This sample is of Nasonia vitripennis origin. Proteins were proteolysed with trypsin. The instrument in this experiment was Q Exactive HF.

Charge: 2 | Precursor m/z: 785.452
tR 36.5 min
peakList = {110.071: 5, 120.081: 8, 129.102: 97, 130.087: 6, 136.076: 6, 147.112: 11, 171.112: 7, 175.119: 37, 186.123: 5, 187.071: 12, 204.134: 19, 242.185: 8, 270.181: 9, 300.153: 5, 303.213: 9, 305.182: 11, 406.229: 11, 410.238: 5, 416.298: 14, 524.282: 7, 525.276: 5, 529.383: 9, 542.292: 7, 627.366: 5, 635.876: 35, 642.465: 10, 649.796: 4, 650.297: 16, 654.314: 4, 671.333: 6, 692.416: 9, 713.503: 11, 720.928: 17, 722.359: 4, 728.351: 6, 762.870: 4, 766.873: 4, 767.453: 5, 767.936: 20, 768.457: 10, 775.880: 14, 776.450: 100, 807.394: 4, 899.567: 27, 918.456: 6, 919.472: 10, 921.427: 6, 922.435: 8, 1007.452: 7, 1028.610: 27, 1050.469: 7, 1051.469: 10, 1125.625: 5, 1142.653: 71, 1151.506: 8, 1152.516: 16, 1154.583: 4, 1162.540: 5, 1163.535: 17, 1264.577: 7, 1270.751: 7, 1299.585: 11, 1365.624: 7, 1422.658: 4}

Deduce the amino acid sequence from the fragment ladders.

Precursor (2+) at m/z 785.452: neutral mass 1568.889 Da.

From a start of water plus a proton (19.018), the y ions read from the C-terminal end:
y1 175.119: +156.101 = R
y2 303.213: +128.094 = K
y3 416.298: +113.085 = L/I
y4 529.383: +113.085 = L/I
y5 642.465: +113.082 = L/I
y6 713.503: +71.038 = A
y? 899.567: +186.064 = possibly W, or A + D, or E + G
y? 1028.610: +129.043 = E
y? 1142.653: +114.043 = N
y? 1270.751: +128.098 = K
Last y -> MH+ (whole peptide): 299.15 = possibly L/I + W

Beginning at a proton (1.007), read the b ions from the N-terminus:
b? 187.071: +186.064 = possibly W, or A + D, or E + G
b? 300.153: +113.082 = L/I
b? 542.292: +242.139 = possibly E + L/I, or K + N
b? 671.333: +129.041 = E

Result: <gap 186.064>LKNE<gap 186.064>ALLLKR, incomplete where a mass is shown. Each L may be isoleucine.

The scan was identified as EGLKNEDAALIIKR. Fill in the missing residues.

186.064 = EG (calculated 186.064)
186.064 = DA (calculated 186.064)
Total: 1568.889 Da calculated, 1568.889 Da from the precursor.

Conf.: very strong
Peak annotations:
171.112: int. GL
175.119: y1
187.071: b2
242.185: int. LK
300.153: b3
303.213: y2
410.238: b4-H2O
416.298: y3
524.282: b5-H2O
529.383: y4
542.292: b5
627.366: y11-NH3++
635.876: y11++
642.465: y5
654.314: b6-NH3
671.333: b6
692.416: y12++
713.503: y6
720.928: y13++
776.450: prec-H2O++
899.567: y8
1028.610: y9
1125.625: y10-NH3
1142.653: y10
1270.751: y11
Probable second peptide in the scan: RIGVFTEDEDTTGK, 2+, precursor 784.38. Ions: y1 147.112, y2 204.134, y3 305.182, y4 406.229, y6 650.297, b10 1162.540